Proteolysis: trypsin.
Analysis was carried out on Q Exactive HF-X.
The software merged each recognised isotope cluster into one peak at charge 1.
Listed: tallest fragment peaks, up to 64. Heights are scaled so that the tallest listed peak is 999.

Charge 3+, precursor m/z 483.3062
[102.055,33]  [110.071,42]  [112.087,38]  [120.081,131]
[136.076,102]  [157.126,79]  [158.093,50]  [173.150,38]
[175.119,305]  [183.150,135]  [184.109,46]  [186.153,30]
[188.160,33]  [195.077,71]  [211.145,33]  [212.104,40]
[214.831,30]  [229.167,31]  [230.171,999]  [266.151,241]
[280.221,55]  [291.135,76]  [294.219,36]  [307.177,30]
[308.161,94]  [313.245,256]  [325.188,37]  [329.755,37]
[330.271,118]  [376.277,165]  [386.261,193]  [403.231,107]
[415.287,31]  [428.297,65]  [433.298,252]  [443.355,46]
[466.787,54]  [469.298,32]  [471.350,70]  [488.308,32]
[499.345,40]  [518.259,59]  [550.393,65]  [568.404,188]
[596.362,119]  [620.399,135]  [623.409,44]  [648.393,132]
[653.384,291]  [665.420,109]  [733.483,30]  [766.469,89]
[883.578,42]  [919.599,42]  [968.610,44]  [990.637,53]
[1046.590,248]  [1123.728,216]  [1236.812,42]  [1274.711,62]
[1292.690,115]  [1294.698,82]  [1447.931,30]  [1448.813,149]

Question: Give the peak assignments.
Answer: y1 (376.277); y2 (433.298); y3 (596.362); y4 (653.384); y5 (766.469); y6 (1123.728); y7 (1236.812); b2 (212.104); b3 (325.188); y2-H2O (415.287); b2-NH3 (195.077); b3-H2O (307.177); b3-NH3 (308.161); b4-NH3 (665.420); a2 (184.109); internal PIK[+229.1629] (568.404); Imm-Y (136.076); whole tag (230.171)

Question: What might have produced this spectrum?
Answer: NPIK[+229.1629]IGYGK[+229.1629]
How sure: 99%

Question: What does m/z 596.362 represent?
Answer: The peak at m/z 596.362 is assigned to y3, which represents the last 3 residues (YGK), charge 1+.